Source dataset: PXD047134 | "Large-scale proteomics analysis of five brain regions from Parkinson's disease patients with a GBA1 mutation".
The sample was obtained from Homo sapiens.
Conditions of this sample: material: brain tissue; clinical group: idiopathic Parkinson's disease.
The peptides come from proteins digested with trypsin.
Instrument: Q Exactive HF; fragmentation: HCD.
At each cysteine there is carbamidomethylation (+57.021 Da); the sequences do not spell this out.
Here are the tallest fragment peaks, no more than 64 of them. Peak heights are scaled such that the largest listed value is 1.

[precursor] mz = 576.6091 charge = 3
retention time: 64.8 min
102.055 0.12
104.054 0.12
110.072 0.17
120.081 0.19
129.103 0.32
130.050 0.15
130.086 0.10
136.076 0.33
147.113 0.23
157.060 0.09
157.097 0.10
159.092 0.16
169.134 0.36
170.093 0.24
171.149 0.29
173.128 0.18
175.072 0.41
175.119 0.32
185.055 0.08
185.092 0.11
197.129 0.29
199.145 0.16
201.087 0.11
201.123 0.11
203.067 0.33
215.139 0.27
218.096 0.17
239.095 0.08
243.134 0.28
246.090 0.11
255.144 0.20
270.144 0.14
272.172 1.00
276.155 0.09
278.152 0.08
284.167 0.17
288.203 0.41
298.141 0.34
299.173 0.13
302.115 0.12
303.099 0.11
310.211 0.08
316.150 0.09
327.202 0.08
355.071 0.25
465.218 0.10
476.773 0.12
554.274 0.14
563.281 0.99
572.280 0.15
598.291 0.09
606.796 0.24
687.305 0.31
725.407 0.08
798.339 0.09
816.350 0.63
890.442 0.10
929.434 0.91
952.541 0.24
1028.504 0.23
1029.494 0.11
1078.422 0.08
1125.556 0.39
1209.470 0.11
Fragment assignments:
147.113 → y1
572.280 → y5
687.305 → y6
816.350 → y7
929.434 → y8
465.218 → y8++
1028.504 → y9
1125.556 → y10
563.281 → y10++
606.796 → y11++
203.067 → b2
316.150 → b3
129.103 → y1-H2O
130.086 → y1-NH3
554.274 → y5-H2O
798.339 → y7-H2O
185.055 → b2-H2O
298.141 → b3-H2O
175.072 → a2
157.097 → internal SP-CO
169.134 → internal PV-CO
173.128 → internal SL-CO
185.092 → internal SP
197.129 → internal PV
201.087 → internal EA
201.123 → internal SL
215.139 → internal LE-CO
243.134 → internal LE
310.211 → internal PVL
102.055 → imm E
110.072 → imm H
ID: DSLEASPVLEDNSSHK
Match confidence: 99%
Alternatives: none found
Modified residues: none; Elemental formula: C71H114N20O30; Theoretical neutral mass: 1726.8010 Da; Precursor mass error: +2.6 ppm; Matched intensity: 57%; Cleavages seen: 10 of 15; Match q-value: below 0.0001; Protein: Ankyrin-2 (ANK2, Q01484); Position in protein: 2435-2450; Neutral mass: 1726.805 Da; Stretches of unproven order: D1-S2, E4-A5, N12-H15